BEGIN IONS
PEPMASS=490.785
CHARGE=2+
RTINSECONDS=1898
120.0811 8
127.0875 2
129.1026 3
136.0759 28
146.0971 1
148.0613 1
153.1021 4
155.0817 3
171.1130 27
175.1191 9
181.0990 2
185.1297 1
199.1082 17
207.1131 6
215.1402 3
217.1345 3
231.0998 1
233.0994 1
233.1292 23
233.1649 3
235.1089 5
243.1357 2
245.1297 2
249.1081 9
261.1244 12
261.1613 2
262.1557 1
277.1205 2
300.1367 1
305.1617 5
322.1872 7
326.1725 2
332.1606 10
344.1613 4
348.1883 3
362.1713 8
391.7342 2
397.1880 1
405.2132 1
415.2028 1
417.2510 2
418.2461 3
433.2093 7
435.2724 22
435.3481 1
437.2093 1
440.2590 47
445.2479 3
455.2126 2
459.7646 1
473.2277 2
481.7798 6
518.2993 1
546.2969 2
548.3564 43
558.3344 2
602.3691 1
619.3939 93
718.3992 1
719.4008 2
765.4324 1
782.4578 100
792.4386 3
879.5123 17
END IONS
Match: TPYAIIFR, probability 0.99
Modifications: none
Elemental formula: C48H73N11O11
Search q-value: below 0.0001
Protein match: Threonine--tRNA ligase (thrS, Q6M057)
Location: 372-379
Species: Methanococcus maripaludis
Precursor neutral mass: 979.555 Da
What each peak is:
m/z 175.12: y1
m/z 322.19: y2
m/z 435.27: y3
m/z 548.36: y4
m/z 619.39: y5
m/z 782.46: y6
m/z 391.73: y6++
m/z 879.51: y7
m/z 440.26: y7++
m/z 199.11: b2
m/z 362.17: b3
m/z 433.21: b4
m/z 546.30: b5
m/z 305.16: y2-NH3
m/z 418.25: y3-NH3
m/z 602.37: y5-NH3
m/z 765.43: y6-NH3
m/z 181.10: b2-H2O
m/z 344.16: b3-H2O
m/z 415.20: b4-H2O
m/z 171.11: a2
m/z 405.21: a4
m/z 518.30: a5
m/z 481.78: precursor-H2O++
m/z 185.13: internal AI
m/z 207.11: internal YA-CO
m/z 233.13: internal PY-CO
m/z 233.16: internal IF-CO
m/z 235.11: internal YA
m/z 261.12: internal PY
m/z 261.16: internal IF
m/z 332.16: internal PYA
m/z 445.25: internal PYAI
m/z 120.08: immonium F
m/z 136.08: immonium Y

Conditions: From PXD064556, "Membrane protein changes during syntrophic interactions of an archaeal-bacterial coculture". The study's record names Nitratidesulfovibrio vulgaris str. Hildenborough and Methanococcus maripaludis S2. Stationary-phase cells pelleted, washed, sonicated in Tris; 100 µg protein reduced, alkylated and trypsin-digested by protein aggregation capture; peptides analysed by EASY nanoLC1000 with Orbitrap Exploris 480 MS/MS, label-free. Sample details: treatment: monoculture; material: whole cells; medium: CCMA medium, anaerobic, 37 °C; time: stationary phase. The digestion used trypsin. The peptide ions were fragmented by HCD; the mass spectrometer was Orbitrap Exploris 480.